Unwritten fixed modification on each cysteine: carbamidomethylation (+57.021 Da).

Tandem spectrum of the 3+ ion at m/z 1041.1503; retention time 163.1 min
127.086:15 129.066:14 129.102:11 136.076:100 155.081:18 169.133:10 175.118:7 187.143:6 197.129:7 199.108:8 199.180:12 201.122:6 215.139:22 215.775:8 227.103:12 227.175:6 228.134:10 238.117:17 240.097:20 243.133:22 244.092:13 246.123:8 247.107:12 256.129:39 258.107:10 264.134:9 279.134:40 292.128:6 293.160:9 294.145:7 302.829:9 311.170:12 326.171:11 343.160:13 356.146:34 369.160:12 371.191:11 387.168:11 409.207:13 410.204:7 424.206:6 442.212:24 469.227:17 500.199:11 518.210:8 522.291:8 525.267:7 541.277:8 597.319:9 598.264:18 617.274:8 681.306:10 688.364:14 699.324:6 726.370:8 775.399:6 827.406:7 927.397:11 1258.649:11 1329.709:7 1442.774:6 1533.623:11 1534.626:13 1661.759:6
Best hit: GPTMMVDDDTHSFVKPEEIETLLEQYP - 90%
Modified residues: none | Precursor mass error: -0.5 ppm | Intensity explained: 44% | Protein match: NADH-quinone oxidoreductase subunit E (nuoE, B4EZC7) | Measured neutral mass: 3120.429 Da | Stretches of unproven order: G1-P2, D7-V14, K15-Q25, Y26-P27
Fragment annotation:
- 127.086: a2
- 136.076: immonium Y
- 155.081: b2
- 228.134: a3
- 238.117: b3-H2O
- 256.129: b3
- 279.134: y2
- 356.146: int(PEE)
- 369.160: b4-H2O
- 371.191: int(LEQ)
- 387.168: b4
- 469.227: int(PEEI)
- 500.199: b5-H2O
- 518.210: b5
- 617.274: b6
- 1533.623: b14
- 1534.626: b14 isotope

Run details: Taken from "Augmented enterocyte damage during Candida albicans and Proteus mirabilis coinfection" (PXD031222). Organisms in this study: Candida albicans and Proteus mirabilis HI4320. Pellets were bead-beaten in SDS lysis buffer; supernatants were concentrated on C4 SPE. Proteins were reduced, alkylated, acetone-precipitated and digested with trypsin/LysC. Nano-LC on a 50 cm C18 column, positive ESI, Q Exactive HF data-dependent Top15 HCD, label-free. Protease for the digest: trypsin. Instrument of acquisition: Q Exactive HF.